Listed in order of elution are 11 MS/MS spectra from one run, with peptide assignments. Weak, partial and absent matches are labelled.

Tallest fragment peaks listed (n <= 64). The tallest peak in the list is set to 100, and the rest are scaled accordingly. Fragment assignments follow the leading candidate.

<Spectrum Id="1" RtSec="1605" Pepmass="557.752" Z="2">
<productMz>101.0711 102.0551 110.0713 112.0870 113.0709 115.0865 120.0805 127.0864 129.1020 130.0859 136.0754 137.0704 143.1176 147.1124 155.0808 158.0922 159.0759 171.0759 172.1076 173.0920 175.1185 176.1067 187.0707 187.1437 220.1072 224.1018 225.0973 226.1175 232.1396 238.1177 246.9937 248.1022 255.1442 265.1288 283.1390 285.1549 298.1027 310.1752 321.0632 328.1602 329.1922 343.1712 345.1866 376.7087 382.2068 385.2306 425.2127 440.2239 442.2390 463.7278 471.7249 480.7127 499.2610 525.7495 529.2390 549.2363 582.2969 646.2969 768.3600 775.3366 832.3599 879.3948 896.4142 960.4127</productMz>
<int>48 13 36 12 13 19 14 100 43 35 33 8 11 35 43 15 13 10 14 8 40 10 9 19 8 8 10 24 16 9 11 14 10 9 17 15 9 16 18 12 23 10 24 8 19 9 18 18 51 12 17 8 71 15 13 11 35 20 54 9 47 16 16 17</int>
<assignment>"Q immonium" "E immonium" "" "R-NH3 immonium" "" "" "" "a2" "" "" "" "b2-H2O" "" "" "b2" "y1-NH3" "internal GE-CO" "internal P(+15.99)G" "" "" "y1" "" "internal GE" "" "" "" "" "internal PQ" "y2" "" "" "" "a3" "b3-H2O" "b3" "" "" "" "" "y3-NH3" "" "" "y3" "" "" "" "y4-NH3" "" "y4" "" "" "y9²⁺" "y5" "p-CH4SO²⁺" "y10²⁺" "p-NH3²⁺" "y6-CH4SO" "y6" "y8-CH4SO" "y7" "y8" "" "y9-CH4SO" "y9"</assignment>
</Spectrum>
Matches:
* GPQGEM(+15.99)GPP(+15.99)GR, 0.75

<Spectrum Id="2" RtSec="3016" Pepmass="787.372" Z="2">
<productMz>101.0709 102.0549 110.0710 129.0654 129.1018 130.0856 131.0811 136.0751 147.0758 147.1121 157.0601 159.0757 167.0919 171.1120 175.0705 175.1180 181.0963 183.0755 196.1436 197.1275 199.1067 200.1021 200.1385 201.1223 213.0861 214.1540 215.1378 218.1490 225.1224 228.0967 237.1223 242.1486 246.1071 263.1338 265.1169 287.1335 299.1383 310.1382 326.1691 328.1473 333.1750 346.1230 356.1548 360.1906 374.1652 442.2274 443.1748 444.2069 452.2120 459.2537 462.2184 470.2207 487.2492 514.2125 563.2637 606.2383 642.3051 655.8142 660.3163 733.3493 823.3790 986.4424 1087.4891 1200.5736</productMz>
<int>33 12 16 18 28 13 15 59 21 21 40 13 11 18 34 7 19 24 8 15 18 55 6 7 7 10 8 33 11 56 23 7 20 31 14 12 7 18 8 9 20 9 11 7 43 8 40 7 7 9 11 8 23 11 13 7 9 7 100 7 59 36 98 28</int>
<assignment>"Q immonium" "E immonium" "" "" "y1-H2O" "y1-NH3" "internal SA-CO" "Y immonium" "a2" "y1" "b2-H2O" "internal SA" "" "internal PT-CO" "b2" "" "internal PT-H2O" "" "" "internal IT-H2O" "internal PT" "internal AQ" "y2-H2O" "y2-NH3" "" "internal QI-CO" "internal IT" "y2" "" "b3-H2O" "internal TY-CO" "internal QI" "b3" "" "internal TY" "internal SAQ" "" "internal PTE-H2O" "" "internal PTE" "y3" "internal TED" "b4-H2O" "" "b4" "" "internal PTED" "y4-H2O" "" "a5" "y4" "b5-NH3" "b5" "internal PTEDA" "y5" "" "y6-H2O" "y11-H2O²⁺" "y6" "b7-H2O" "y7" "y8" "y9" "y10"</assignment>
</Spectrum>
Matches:
* SSAQITYYPTEDAK, 0.99
Mods: none; Chemical formula: C69H104N16O26

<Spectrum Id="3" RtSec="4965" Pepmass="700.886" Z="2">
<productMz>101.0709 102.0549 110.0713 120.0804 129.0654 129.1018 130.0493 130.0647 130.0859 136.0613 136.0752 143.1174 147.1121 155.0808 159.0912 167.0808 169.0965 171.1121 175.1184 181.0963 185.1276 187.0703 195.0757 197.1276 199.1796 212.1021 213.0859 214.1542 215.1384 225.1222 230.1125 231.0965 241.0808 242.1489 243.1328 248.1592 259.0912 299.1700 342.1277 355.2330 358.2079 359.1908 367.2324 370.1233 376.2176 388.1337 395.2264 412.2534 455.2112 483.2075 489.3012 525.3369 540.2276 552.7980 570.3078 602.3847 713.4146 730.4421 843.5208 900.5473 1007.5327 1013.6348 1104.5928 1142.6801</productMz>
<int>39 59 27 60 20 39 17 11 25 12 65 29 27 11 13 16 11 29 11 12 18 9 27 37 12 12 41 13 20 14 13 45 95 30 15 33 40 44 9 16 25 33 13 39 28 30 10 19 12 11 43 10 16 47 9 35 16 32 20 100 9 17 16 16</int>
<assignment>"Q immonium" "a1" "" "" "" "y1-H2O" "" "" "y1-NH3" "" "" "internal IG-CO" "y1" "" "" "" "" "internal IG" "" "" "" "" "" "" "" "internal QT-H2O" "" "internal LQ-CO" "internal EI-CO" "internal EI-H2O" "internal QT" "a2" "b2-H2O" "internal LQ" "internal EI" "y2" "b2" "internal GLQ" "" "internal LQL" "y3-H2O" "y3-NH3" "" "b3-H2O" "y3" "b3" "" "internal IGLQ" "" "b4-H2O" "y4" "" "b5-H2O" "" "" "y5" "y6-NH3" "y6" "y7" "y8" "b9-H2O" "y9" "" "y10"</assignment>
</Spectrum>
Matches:
* EEEIGLQLLQTK, 0.99
Mods: none; Chemical formula: C61H105N15O22

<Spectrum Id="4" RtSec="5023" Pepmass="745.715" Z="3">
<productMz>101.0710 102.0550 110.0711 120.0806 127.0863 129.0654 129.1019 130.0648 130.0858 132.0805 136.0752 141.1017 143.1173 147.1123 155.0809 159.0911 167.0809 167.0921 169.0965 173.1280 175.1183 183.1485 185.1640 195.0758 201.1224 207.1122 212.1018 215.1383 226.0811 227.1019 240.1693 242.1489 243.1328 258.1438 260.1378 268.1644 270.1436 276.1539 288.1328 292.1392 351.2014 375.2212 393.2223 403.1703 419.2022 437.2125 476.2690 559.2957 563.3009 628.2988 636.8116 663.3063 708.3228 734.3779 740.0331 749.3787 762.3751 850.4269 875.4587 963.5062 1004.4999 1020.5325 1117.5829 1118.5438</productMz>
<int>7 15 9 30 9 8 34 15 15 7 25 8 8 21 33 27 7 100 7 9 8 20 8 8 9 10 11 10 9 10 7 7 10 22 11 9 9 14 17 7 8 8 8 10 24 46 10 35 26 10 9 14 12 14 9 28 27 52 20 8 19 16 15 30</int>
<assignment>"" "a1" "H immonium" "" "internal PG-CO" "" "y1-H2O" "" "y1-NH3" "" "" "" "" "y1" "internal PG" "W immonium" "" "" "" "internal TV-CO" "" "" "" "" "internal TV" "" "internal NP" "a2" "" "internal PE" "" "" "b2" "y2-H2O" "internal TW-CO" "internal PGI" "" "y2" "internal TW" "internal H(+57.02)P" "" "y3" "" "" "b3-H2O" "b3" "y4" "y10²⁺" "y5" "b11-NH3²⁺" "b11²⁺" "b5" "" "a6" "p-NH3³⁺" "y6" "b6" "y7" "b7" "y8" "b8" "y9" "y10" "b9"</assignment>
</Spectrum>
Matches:
* ELH(+57.02)PEVLENPGITWSTVEK, 0.65
* (+57.02)-ELHPEVLENPGITWSTVEK, 0.10

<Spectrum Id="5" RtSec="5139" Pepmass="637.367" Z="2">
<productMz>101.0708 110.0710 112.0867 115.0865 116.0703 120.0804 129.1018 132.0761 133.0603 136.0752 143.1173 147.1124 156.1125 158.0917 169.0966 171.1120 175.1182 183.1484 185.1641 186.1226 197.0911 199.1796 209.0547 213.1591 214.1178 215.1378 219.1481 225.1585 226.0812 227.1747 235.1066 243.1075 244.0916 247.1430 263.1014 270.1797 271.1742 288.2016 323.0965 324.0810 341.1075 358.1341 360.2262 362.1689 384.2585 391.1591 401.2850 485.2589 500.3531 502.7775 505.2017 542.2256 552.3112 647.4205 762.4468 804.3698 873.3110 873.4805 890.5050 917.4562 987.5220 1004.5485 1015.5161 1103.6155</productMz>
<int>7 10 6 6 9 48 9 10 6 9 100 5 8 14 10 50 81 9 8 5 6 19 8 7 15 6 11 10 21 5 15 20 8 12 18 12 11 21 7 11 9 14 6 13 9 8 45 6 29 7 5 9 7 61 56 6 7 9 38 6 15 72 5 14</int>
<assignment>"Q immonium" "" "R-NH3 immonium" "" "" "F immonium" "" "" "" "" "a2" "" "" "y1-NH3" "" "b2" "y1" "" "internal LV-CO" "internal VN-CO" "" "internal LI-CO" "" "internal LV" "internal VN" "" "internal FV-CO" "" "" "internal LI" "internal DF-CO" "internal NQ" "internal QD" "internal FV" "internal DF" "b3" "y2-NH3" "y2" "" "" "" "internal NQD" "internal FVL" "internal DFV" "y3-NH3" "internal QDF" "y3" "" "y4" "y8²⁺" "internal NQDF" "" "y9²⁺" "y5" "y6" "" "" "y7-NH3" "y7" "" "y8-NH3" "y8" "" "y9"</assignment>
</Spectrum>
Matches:
* GLVNQDFVLIR, 0.99
Mods: none; Chemical formula: C58H96N16O16

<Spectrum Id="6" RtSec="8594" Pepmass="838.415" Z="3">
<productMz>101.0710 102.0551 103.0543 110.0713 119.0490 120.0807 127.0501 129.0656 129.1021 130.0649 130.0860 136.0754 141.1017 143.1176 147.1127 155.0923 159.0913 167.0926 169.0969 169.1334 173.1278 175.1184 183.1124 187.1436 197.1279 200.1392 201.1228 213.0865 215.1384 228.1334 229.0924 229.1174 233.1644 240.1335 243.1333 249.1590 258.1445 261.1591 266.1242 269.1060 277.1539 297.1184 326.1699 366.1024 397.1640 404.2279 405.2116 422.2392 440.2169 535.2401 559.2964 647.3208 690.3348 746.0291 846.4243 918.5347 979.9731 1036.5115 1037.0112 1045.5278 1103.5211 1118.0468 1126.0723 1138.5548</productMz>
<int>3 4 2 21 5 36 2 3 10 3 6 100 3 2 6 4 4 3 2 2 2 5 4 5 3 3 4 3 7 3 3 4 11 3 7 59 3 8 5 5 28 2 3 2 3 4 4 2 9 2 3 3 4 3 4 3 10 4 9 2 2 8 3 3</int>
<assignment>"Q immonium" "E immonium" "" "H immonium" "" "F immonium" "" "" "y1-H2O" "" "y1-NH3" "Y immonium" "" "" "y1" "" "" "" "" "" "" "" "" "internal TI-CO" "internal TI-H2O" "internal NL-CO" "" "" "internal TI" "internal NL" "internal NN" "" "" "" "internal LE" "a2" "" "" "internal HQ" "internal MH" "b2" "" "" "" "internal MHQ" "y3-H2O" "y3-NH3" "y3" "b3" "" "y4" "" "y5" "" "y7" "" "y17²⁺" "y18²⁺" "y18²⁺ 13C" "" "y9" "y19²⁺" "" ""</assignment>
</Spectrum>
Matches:
* YLYLGNNNLETIEQGVMHQFK picked at isotope +2, 0.90
Mods: none; Chemical formula: C113H171N29O34S

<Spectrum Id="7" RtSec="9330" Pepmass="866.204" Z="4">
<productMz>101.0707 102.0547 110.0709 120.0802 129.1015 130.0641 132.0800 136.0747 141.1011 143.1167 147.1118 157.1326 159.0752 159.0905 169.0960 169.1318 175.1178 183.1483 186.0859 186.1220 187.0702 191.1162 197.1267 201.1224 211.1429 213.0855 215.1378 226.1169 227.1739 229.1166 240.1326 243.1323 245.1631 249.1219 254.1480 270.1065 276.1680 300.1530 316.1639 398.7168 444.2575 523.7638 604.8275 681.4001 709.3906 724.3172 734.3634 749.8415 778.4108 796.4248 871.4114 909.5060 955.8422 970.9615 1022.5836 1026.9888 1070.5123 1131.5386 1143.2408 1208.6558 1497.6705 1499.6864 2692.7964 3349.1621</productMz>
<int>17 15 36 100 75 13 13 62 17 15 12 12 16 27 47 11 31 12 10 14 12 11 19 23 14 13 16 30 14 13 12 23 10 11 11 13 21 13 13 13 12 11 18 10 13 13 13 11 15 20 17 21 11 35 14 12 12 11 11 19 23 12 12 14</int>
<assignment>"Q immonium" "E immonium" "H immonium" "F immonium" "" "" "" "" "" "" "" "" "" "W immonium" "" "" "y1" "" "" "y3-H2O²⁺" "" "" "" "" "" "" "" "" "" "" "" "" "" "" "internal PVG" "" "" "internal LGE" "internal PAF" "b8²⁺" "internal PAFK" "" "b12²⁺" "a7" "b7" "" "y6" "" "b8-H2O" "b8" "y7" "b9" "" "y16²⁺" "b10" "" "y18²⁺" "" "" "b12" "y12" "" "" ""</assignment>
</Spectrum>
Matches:
* DRAPVGLSLLGELAQPAFKPWDVEHC(+57.02)NATLR picked at isotope +1, 0.90
Mods: carbamidomethylation on C26; Chemical formula: C154H242N44O45S

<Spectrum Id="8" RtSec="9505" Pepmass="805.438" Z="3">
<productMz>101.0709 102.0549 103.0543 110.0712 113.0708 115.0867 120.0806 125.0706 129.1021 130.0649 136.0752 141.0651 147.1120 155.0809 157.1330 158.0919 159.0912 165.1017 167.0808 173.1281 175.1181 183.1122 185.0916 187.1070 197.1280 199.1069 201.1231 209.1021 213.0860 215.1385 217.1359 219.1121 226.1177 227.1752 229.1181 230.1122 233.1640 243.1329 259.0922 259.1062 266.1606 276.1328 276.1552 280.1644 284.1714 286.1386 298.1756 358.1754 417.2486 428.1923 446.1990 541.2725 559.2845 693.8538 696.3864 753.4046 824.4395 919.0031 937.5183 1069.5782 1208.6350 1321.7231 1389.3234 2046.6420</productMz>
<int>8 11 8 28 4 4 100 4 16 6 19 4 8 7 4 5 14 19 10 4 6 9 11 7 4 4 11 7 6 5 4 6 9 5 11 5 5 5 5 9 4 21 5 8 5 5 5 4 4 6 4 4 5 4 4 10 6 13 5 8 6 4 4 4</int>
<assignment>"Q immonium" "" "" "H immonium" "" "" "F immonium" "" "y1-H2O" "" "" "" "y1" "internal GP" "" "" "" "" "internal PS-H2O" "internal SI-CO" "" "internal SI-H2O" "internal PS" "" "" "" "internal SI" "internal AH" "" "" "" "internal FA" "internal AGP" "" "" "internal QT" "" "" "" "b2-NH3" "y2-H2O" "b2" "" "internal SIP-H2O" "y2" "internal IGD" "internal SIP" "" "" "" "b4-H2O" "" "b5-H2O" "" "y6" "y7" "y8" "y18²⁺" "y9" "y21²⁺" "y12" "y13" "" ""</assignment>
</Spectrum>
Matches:
* FQTSIPSIFAIGDVIAGPMLAHK picked at isotope +1, 0.90
Mods: none; Chemical formula: C112H177N27O30S

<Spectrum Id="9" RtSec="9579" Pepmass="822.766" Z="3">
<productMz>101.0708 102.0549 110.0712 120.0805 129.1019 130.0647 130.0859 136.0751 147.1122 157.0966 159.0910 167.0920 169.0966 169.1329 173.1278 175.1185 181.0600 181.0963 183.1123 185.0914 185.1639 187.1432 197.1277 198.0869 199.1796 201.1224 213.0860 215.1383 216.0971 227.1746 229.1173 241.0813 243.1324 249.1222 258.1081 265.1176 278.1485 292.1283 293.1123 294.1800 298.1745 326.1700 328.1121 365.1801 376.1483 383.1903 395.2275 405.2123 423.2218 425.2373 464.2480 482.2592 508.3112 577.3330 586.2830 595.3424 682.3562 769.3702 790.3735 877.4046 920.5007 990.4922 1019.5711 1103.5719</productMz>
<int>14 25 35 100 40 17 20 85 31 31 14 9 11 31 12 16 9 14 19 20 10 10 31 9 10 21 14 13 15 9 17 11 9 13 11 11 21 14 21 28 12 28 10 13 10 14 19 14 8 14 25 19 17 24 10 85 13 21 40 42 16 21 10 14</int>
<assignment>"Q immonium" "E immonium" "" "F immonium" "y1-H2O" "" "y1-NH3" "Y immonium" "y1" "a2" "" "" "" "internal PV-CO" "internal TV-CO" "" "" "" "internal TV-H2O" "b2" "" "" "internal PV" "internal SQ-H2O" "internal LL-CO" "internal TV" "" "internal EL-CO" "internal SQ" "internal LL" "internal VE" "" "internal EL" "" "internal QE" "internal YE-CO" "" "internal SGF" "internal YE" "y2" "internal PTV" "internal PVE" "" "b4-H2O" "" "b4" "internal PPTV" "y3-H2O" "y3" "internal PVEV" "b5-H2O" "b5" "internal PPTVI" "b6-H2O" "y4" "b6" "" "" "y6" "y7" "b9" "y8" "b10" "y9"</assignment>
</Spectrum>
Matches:
* SPPTVIPVEVSQELLSGFYEFK, 0.99
Mods: none; Chemical formula: C116H176N24O35

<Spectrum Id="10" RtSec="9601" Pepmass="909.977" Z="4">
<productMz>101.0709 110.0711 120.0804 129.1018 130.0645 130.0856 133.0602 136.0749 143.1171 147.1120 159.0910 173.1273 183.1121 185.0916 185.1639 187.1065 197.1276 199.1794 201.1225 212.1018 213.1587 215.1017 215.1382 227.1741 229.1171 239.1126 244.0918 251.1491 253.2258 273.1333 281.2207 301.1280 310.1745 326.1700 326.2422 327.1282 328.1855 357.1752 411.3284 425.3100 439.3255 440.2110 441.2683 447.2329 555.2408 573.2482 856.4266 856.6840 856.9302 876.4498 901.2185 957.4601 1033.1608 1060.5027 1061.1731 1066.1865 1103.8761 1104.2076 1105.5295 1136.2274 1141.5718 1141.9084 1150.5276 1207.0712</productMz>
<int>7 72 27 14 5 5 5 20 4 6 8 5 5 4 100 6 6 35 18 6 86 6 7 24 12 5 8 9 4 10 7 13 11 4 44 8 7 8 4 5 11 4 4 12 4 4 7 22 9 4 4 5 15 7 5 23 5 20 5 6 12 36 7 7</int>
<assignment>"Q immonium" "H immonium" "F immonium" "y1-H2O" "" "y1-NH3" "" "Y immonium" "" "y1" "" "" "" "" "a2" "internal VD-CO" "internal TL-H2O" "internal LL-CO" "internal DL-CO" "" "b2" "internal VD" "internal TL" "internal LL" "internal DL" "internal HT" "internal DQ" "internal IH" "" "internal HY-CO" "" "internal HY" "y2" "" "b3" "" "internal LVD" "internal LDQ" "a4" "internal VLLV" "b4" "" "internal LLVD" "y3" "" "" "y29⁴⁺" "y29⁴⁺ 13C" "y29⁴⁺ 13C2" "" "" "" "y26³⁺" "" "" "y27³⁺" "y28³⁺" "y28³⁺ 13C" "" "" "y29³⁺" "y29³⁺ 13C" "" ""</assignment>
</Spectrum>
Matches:
* LVLLVDLDQTLIHTTNHTFNLENDTDVLHYK picked at isotope +2, 0.45
* LVLLVDLDQTLIHTTN(+0.98)HTFNLENDTDVLHYK picked at isotope +1, 0.05
* LVLLVDLDQTLIHTTNHTFN(+0.98)LENDTDVLHYK picked at isotope +1, 0.05

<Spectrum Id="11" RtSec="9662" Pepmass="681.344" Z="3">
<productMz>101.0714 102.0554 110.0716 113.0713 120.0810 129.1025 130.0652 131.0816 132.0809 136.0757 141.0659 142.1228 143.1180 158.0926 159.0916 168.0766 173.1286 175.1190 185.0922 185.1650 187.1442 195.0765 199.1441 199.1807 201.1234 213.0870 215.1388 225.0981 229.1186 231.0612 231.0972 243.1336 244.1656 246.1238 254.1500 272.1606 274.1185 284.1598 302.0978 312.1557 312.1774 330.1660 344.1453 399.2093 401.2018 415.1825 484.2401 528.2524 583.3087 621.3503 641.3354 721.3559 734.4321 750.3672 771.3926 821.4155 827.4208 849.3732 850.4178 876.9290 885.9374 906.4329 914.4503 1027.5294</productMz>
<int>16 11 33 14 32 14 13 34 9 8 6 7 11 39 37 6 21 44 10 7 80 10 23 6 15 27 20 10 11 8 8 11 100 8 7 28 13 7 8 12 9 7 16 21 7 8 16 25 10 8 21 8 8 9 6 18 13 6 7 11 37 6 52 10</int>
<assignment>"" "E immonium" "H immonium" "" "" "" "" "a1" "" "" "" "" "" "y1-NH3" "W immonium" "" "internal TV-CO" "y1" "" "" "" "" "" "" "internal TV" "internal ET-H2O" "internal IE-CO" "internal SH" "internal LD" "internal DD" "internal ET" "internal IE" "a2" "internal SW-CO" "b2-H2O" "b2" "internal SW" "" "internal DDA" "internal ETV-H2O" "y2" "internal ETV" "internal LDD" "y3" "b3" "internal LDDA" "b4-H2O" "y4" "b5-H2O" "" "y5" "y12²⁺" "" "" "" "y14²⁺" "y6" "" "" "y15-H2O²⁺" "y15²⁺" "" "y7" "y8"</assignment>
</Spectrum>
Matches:
* (+57.02)-TIETVLDDAISWLESHR, 0.70

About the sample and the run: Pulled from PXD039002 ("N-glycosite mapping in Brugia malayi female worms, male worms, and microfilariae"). The sample derives from Brugia malayi. The study maps N-linked glycosylation sites across the proteome of the filarial parasite Brugia malayi at three host stages: adult female worms, adult male worms and microfilariae. Tryptic peptides were deglycosylated with PNGase F in 18O water, either without enrichment (total) or after Fbs1-GYR enrichment of N-glycopeptides. Each stage sample was a pooled lysate analysed in technical triplicate. Experimental condition: material: microfilariae; time: microfilariae; treatment: PNGase F deglycosylation in 18O water; extract: total tryptic peptides (no enrichment). Digestion was done with trypsin. Instrument: Q Exactive, HCD.